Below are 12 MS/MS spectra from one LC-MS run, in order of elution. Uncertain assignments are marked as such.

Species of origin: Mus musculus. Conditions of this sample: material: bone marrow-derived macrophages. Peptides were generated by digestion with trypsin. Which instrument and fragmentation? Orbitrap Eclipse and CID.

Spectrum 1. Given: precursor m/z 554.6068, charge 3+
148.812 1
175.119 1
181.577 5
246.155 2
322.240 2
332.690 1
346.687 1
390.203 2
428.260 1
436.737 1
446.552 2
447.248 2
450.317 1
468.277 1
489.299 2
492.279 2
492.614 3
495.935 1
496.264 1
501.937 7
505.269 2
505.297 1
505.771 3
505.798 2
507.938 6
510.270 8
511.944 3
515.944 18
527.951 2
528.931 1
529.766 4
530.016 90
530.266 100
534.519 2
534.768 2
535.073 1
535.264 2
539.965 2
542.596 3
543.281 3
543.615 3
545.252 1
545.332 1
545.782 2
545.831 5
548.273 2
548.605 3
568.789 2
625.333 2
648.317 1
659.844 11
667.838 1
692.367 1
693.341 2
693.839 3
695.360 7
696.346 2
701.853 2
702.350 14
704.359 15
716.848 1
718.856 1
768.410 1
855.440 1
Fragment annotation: 175.119 -> y1+, 246.155 -> y2+, 468.277 -> b1+, 692.367 -> b3+, 346.687 -> b3++, 390.203 -> b4++, 568.789 -> b7++, 625.333 -> b8++, 428.260 -> y4-H3PO4+, 436.737 -> y8-H3PO4++, 505.269 -> y9-H3PO4++, 545.252 -> y9-H2O++, 659.844 -> b9-H3PO4++, 695.360 -> b10-H3PO4++, 548.605 -> precursor-H2O+++
Best hit: [+304.2071]-YSHSNSRIS[+79.9663]AR
P(correct): 0.90
Chemical formula: C60[13C]7H110N21[15N]2O24P
Protein's organism: Mus musculus

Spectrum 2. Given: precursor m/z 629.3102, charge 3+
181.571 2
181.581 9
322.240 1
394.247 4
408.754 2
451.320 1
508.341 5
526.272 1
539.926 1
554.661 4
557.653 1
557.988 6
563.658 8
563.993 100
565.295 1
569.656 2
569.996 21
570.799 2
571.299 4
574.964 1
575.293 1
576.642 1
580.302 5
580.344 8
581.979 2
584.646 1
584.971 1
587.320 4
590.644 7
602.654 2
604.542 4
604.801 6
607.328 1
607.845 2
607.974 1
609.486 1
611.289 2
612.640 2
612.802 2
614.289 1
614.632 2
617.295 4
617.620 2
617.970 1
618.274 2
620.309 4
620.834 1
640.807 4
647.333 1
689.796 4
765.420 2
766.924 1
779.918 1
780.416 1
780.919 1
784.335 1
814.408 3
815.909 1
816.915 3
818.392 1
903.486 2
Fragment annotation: 451.320 -> y1+, 508.341 -> y2+, 689.796 -> b8++, 903.486 -> y6-H3PO4+, 394.247 -> b4-H3PO4++, 526.272 -> b6-H3PO4++, 640.807 -> b8-H3PO4++
Best hit: [+304.2071]-RSRT[+79.9663]PS[+79.9663]NDGK[+304.2071]
P(correct): 0.55
Competing matches: [+304.2071]-RS[+79.9663]RTPS[+79.9663]NDGK[+304.2071] [0.30]
Positional isomers that this scan does not fully resolve.
Protein's organism: Mus musculus

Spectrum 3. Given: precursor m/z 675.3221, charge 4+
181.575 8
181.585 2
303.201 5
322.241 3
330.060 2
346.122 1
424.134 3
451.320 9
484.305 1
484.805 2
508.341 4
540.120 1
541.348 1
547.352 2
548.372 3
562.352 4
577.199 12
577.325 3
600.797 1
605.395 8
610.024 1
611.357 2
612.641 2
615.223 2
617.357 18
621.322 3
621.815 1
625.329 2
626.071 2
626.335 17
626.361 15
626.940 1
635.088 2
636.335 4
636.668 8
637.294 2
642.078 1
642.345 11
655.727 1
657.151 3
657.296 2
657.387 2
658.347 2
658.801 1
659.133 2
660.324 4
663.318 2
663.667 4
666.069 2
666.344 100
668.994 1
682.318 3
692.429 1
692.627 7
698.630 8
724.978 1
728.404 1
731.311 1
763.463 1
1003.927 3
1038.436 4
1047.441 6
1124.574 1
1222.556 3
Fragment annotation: 451.320 -> y1+, 508.341 -> y2+, 605.395 -> y3+, 303.201 -> y3++, 692.429 -> y4+, 1003.927 -> b14++, 1047.441 -> b15++, 698.630 -> b15+++, 1038.436 -> b15-H2O++
Best hit: [+304.2071]-RSRSTC[+57.0215]GDS[+79.9663]EVEEESPGK[+304.2071]
P(correct): 0.40
Competing matches: [+304.2071]-RSRS[+79.9663]TC[+57.0215]GDSEVEEESPGK[+304.2071] [0.05]; [+304.2071]-RSRSTC[+57.0215]GDSEVEEES[+79.9663]PGK[+304.2071] [0.05]
Positional isomers that this scan does not fully resolve.

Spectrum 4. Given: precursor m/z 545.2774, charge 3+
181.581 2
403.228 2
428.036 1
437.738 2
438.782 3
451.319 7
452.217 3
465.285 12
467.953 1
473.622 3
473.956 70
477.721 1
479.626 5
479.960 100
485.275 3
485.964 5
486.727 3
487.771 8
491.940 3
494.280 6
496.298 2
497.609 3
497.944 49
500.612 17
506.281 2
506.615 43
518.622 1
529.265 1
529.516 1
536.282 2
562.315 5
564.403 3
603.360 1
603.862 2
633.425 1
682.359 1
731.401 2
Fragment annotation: 451.319 -> y1+, 564.403 -> y2+, 731.401 -> y3+, 487.771 -> y5++, 452.217 -> b5++, 633.425 -> y3-H3PO4+, 438.782 -> y5-H3PO4++, 562.315 -> b3-H3PO4+, 403.228 -> b5-H3PO4++, 486.727 -> b6-H3PO4++
Best hit: [+304.2071]-S[+79.9663]TSSRS[+79.9663]LK[+304.2071]
P(correct): 0.50
Competing matches: [+304.2071]-STS[+79.9663]SRS[+79.9663]LK[+304.2071] [0.35]; [+304.2071]-ST[+79.9663]SSRS[+79.9663]LK[+304.2071] [0.05]
Positional isomers that this scan does not fully resolve.
Protein's organism: Mus musculus

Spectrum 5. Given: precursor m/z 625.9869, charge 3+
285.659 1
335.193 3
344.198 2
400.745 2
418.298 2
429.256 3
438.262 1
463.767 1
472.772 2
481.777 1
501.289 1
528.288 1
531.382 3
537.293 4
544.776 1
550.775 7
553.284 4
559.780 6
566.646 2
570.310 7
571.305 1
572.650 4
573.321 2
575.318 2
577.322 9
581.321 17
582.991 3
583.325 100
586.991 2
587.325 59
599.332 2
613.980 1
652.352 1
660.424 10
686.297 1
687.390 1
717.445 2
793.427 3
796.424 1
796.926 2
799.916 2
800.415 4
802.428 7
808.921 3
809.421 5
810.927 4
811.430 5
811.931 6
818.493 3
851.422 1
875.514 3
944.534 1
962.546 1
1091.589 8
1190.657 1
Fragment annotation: 686.297 -> y5+, 418.298 -> b1+, 531.382 -> b2+, 660.424 -> b3+, 717.445 -> b4+, 818.493 -> b5+, 875.514 -> b6+, 962.546 -> b7+, 1091.589 -> b8+, 1190.657 -> b9+, 851.422 -> b13++, 501.289 -> y4-H3PO4+, 687.390 -> y6-H3PO4+, 344.198 -> y6-H3PO4++, 559.780 -> y11-H3PO4++, 944.534 -> b7-H2O+, 802.428 -> b13-H3PO4++
Best hit: [+304.2071]-LLEGTGSEVSS[+79.9663]TRR
P(correct): 0.45
Competing matches: [+304.2071]-LLEGTGSEVSST[+79.9663]RR [0.25]; [+304.2071]-LLEGTGSEVS[+79.9663]STRR [0.25]
Positional isomers that this scan does not fully resolve.
Protein's organism: Mus musculus

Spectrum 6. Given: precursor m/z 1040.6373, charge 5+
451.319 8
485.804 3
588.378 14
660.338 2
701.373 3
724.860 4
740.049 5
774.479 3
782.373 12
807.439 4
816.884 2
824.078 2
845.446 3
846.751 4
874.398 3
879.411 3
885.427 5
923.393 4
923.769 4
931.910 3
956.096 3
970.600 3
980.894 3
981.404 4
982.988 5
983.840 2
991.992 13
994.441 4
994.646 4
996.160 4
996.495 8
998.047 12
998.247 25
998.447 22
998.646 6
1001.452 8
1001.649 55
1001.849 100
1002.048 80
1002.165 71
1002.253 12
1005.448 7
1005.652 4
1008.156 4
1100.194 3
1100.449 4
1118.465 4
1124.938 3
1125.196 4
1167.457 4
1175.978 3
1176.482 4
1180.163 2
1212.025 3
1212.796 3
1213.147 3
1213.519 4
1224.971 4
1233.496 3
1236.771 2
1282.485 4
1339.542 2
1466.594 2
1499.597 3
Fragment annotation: 451.319 -> y1+, 588.378 -> y2+, 774.479 -> y4+, 970.600 -> y6+, 485.804 -> y6++, 879.411 -> y20+++, 956.096 -> y22+++, 994.441 -> y23+++, 660.338 -> b8++, 724.860 -> b9++, 782.373 -> b10++, 923.393 -> b12++, 980.894 -> b13++, 1167.457 -> b16++, 1224.971 -> b17++, 1282.485 -> b18++, 816.884 -> b11-H3PO4++, 874.398 -> b12-H3PO4++, 931.910 -> b13-H3PO4++, 1118.465 -> b16-H3PO4++, 1175.978 -> b17-H3PO4++, 1233.496 -> b18-H3PO4++, 981.404 -> b13++ 13C, 1176.482 -> b17-H3PO4++ 13C
Best hit: [+304.2071]-NC[+57.0215]RVEEQVEDS[+79.9663]DDEEDDDSHDDEEERESTIAS[+79.9663]PVSVHK[+304.2071]
P(correct): 0.65
Competing matches: [+304.2071]-NC[+57.0215]RVEEQVEDS[+79.9663]DDEEDDDSHDDEEERES[+79.9663]TIASPVSVHK[+304.2071] [0.15]; [+304.2071]-NC[+57.0215]RVEEQVEDS[+79.9663]DDEEDDDS[+79.9663]HDDEEERESTIASPVSVHK[+304.2071] [0.05]; [+304.2071]-NC[+57.0215]RVEEQVEDS[+79.9663]DDEEDDDSHDDEEEREST[+79.9663]IASPVSVHK[+304.2071] [0.05]
Positional isomers that this scan does not fully resolve.
Protein's organism: Mus musculus

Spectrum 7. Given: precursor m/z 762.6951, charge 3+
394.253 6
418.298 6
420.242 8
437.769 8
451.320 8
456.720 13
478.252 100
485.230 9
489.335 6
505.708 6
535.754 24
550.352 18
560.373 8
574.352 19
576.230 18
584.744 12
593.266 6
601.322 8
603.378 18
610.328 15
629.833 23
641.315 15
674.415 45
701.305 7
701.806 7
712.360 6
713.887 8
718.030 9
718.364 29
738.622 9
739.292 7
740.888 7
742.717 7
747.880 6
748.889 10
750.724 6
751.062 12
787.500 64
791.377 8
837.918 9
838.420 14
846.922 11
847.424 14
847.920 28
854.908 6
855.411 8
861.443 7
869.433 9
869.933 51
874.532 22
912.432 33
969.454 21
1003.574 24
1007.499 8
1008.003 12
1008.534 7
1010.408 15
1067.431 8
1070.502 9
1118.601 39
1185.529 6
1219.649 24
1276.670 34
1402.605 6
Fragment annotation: 576.230 -> y4+, 739.292 -> y5+, 1010.408 -> y8+, 505.708 -> y8++, 1067.431 -> y9+, 584.744 -> y10++, 418.298 -> b1+, 489.335 -> b2+, 603.378 -> b3+, 674.415 -> b4+, 787.500 -> b5+, 874.532 -> b6+, 1003.574 -> b7+, 1118.601 -> b8+, 1219.649 -> b9+, 1276.670 -> b10+, 478.252 -> y4-H3PO4+, 641.315 -> y5-H3PO4+, 912.432 -> y8-H3PO4+, 456.720 -> y8-H3PO4++, 969.454 -> y9-H3PO4+, 485.230 -> y9-H3PO4++, 1070.502 -> y10-H3PO4+, 535.754 -> y10-H3PO4++, 1185.529 -> y11-H3PO4+, 593.266 -> y11-H3PO4++, 701.305 -> y13-H3PO4++, 1007.499 -> b17-H3PO4++, 701.806 -> y13-H3PO4++ 13C, 1008.003 -> b17-H3PO4++ 13C
Best hit: [+304.2071]-LANALSEDTGPSSYPS[+79.9663]HR
P(correct): 0.99
Chemical formula: C88[13C]7H150N25[15N]2O36P
Protein's organism: Mus musculus

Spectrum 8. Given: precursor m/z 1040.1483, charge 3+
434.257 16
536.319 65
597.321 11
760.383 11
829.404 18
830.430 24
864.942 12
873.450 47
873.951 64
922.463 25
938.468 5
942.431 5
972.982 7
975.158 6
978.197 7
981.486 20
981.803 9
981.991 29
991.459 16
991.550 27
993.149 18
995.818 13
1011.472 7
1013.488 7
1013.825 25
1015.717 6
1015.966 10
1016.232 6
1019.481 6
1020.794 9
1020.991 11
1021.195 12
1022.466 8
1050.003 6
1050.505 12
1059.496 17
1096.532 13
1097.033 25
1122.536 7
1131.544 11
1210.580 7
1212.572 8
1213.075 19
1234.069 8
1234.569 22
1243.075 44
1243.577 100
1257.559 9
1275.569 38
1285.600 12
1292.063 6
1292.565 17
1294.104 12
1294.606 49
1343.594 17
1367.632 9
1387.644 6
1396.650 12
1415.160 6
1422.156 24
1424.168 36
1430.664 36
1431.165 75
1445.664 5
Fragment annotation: 536.319 -> y4+, 922.463 -> y8+, 873.450 -> y16++, 981.486 -> y18++, 1096.532 -> y20++, 434.257 -> b1+, 597.321 -> b2+, 760.383 -> b3+, 1292.063 -> b20++, 864.942 -> y16-NH3++, 972.982 -> y18-NH3++, 1212.572 -> y22-H3PO4++, 1294.104 -> y23-H3PO4++, 829.404 -> b4-H3PO4+, 1059.496 -> b6-H3PO4+, 1275.569 -> b8-H3PO4+, 1050.003 -> b16-H3PO4++, 1243.075 -> b20-H3PO4++, 873.951 -> y16++ 13C, 981.991 -> y18++ 13C, 1050.505 -> b16-H3PO4++ 13C, 1097.033 -> y20++ 13C, 1213.075 -> y22-H3PO4++ 13C, 1243.577 -> b20-H3PO4++ 13C, 1292.565 -> b20++ 13C
Best hit: [+304.2071]-EYYS[+79.9663]TESEPLTNGGQRPSSDTFLR
P(correct): 0.90
Chemical formula: C125[13C]7H202N33[15N]2O50P
Protein's organism: Mus musculus

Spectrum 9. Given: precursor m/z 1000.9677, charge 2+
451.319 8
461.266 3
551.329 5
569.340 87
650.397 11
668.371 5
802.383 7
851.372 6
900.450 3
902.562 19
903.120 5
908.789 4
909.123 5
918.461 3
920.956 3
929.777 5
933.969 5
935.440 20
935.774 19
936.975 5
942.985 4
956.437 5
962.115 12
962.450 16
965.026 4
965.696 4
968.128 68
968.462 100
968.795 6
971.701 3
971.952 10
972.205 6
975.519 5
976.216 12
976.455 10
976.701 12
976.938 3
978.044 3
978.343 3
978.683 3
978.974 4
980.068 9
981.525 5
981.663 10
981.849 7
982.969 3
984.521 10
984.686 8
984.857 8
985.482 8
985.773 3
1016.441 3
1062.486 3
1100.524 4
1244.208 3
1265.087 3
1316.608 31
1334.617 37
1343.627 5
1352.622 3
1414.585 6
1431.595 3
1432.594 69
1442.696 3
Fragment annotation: 569.340 -> y5+, 985.482 -> y9+, 1100.524 -> y10+, 1343.627 -> y12+, 1442.696 -> y13+, 1016.441 -> b6+, 1432.594 -> b10+, 551.329 -> y5-H2O+, 968.462 -> y9-NH3+, 461.266 -> b2-H3PO4+, 918.461 -> b6-H3PO4+, 1334.617 -> b10-H3PO4+, 1414.585 -> b10-H2O+
Best hit: [+304.2071]-S[+79.9663]SVGWDATEDPPLSR
P(correct): 0.65
Competing matches: [+304.2071]-SS[+79.9663]VGWDATEDPPLSR [0.25]
Positional isomers that this scan does not fully resolve.
Protein's organism: Mus musculus

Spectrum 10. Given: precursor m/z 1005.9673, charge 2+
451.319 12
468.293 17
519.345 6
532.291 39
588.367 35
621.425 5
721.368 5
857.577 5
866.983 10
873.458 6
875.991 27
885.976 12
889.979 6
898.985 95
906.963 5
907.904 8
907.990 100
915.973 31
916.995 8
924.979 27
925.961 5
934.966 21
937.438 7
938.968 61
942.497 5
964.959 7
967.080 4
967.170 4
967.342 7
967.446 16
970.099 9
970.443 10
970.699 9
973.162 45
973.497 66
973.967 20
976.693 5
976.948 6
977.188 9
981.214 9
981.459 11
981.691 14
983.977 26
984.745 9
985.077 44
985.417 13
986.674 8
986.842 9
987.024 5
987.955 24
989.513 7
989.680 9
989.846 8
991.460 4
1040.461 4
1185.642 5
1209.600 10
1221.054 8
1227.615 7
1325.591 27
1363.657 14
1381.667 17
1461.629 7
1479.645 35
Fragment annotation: 532.291 -> y4+, 873.458 -> y7+, 1040.461 -> y8+, 1325.591 -> y11+, 519.345 -> b2+, 1479.645 -> b10+, 468.293 -> y4-CH4SO+, 1227.615 -> y11-H3PO4+, 588.367 -> b3-H3PO4+, 1381.667 -> b10-H3PO4+, 1461.629 -> b10-H2O+, 973.967 -> precursor-CH4SO++
Best hit: [+304.2071]-TIS[+79.9663]PSTS[+79.9663]NNIPLM[+15.9949]R
P(correct): 0.75
Competing matches: [+304.2071]-TIS[+79.9663]PS[+79.9663]TSNNIPLM[+15.9949]R [0.10]; [+304.2071]-TIS[+79.9663]PST[+79.9663]SNNIPLM[+15.9949]R [0.05]
Positional isomers that this scan does not fully resolve.

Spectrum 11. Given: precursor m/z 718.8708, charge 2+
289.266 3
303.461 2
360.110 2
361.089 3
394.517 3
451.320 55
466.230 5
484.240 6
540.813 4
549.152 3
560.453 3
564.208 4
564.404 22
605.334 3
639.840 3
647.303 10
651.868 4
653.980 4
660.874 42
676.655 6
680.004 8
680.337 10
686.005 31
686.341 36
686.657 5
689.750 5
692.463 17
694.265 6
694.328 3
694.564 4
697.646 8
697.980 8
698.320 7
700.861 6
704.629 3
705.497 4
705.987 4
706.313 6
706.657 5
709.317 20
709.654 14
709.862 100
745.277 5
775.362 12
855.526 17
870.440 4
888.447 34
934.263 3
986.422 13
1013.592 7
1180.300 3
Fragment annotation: 451.320 -> y1+, 564.404 -> y2+, 692.463 -> y3+, 855.526 -> y4+, 1013.592 -> y6+, 745.277 -> b6+, 986.422 -> b8+, 484.240 -> b5-H3PO4+, 564.208 -> b5-H2O+, 647.303 -> b6-H3PO4+, 775.362 -> b7-H3PO4+, 888.447 -> b8-H3PO4+, 709.862 -> precursor-H2O++
Best hit: [+42.0106]-S[+79.9663]LTSAYQLK[+304.2071]
P(correct): 0.65
Competing matches: [+42.0106]-SLT[+79.9663]SAYQLK[+304.2071] [0.35]
Positional isomers that this scan does not fully resolve.
Protein's organism: Mus musculus

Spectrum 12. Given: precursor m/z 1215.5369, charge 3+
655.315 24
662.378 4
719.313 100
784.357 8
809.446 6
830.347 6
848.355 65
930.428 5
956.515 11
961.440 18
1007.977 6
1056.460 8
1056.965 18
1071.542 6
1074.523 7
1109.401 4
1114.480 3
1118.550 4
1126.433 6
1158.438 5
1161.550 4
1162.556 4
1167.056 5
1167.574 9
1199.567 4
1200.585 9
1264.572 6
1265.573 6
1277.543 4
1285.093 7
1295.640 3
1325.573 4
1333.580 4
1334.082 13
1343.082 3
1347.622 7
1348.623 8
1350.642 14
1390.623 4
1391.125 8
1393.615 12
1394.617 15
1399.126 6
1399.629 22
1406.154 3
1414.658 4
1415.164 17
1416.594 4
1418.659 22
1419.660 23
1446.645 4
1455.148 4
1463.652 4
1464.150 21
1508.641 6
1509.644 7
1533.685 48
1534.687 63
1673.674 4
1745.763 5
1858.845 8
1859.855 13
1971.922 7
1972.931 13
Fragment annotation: 719.313 -> y6+, 848.355 -> y7+, 961.440 -> y8+, 1074.523 -> y9+, 1161.550 -> y10+, 1673.674 -> y14+, 1056.460 -> y18++, 662.378 -> b3+, 809.446 -> b4+, 956.515 -> b5+, 1071.542 -> b6+, 1200.585 -> b7+, 1347.622 -> b8+, 1418.659 -> b9+, 1533.685 -> b10+, 1745.763 -> b12+, 1858.845 -> b13+, 1971.922 -> b14+, 655.315 -> y6-CH4SO+, 784.357 -> y7-CH4SO+, 830.347 -> y7-H2O+, 1446.645 -> y13-H3PO4+, 1056.965 -> y18++ 13C, 1162.556 -> y10+ 13C, 1348.623 -> b8+ 13C, 1419.660 -> b9+ 13C, 1534.687 -> b10+ 13C, 1859.855 -> b13+ 13C, 1972.931 -> b14+ 13C
Best hit: [+304.2071]-TQQFFDEM[+15.9949]ADPDLLEES[+79.9663]SSLLEPNEM[+15.9949]GR
P(correct): 0.50
Competing matches: [+304.2071]-TQQFFDEM[+15.9949]ADPDLLEESS[+79.9663]SLLEPNEM[+15.9949]GR [0.40]; [+304.2071]-TQQFFDEM[+15.9949]ADPDLLEESSS[+79.9663]LLEPNEM[+15.9949]GR [0.05]
Positional isomers that this scan does not fully resolve.